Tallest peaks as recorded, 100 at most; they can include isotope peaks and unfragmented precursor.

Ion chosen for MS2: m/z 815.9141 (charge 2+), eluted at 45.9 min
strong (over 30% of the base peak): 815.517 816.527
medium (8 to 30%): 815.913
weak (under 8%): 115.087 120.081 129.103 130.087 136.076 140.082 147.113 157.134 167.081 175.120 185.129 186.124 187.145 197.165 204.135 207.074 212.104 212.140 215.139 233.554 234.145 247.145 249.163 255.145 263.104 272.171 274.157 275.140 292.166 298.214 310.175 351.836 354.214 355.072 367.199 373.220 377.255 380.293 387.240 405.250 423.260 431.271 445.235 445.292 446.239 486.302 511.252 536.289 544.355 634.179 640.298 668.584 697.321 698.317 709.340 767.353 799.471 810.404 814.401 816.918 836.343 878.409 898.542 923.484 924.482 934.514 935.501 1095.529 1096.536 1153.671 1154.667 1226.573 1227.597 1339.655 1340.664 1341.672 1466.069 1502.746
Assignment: KYLMGDLLGEGSYGK
Est. probability: 99%
Elemental formula: C73H115N17O23S; Calculated monoisotopic mass: 1629.8072 Da; Matched intensity: 24%; Cleavages seen: 12 of 14; Organism: Homo sapiens
Labelled peaks: [(147.113, "y1+"), (204.135, "y2+"), (367.199, "y3+"), (511.252, "y5+"), (640.298, "y6+"), (697.321, "y7+"), (810.404, "y8+"), (923.484, "y9+"), (1095.529, "y11+"), (1226.573, "y12+"), (1339.655, "y13+"), (1502.746, "y14+"), (292.166, "b2+"), (405.250, "b3+"), (536.289, "b4+"), (934.514, "b8+"), (129.103, "y1-H2O+"), (130.087, "y1-NH3+"), (186.124, "y2-H2O+"), (274.157, "b2-H2O+"), (275.140, "b2-NH3+"), (387.240, "b3-H2O+"), (377.255, "a3+"), (815.913, "precursor++"), (136.076, "Y immonium"), (924.482, "y9+ iso1"), (1096.536, "y11+ iso1"), (1340.664, "y13+ iso1"), (1341.672, "y13+ iso2")]

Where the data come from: The origin of the sample is Homo sapiens. Tandem mass spectra were obtained by HCD.